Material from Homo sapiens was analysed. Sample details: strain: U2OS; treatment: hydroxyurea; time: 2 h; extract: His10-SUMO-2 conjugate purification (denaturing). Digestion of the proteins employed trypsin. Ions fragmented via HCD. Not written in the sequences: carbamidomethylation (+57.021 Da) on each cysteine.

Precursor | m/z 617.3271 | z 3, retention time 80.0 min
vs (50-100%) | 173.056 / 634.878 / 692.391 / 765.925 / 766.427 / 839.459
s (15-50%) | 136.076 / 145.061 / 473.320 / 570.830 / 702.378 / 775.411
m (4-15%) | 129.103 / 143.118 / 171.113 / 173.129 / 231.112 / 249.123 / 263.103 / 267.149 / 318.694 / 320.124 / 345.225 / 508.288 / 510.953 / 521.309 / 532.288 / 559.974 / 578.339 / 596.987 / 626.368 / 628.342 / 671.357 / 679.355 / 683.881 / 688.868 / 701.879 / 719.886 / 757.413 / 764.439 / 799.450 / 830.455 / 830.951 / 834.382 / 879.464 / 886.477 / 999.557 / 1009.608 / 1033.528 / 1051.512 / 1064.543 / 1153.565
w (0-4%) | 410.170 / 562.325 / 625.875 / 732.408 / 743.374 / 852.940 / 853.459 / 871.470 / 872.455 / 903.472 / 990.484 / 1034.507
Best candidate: (carb)-EFFDLRLSYYGLRK [99%]
Mods: carbamylation on the N-terminus
Elemental formula: C87H128N22O23
Precursor mass error: +3.9 ppm
Bonds covered: 10 of 13
Protein's organism: Homo sapiens
Order not fixed by the main ion series: G11-K14
Peak annotations: 839.459 is y13^2, 634.878 is y10^2, 766.427 is y12^2+i, 765.925 is y12^2, 173.056 is b1, 692.391 is y11^2, 145.061 is a1, 473.320 is y4, 136.076 is immonium Y, 799.450 is y6, 320.124 is b2, 578.339 is y9^2, 886.477 is y7, 830.951 is y13-NH3^2, 318.694 is y5^2, 999.557 is y8, 626.368 is y10-NH3^2, 757.413 is y12-NH3^2, 129.103 is y1-H2O, 1051.512 is b8, 510.953 is y12^3, 143.118 is internal GL-CO, 683.881 is y11-NH3^2, 171.113 is internal GL, 834.382 is b6-NH3, 559.974 is y13^3, 532.288 is internal FDLR, 263.103 is internal FD, 830.455 is y13-H2O^2, 410.170 is internal FFD, 625.875 is y10-H2O^2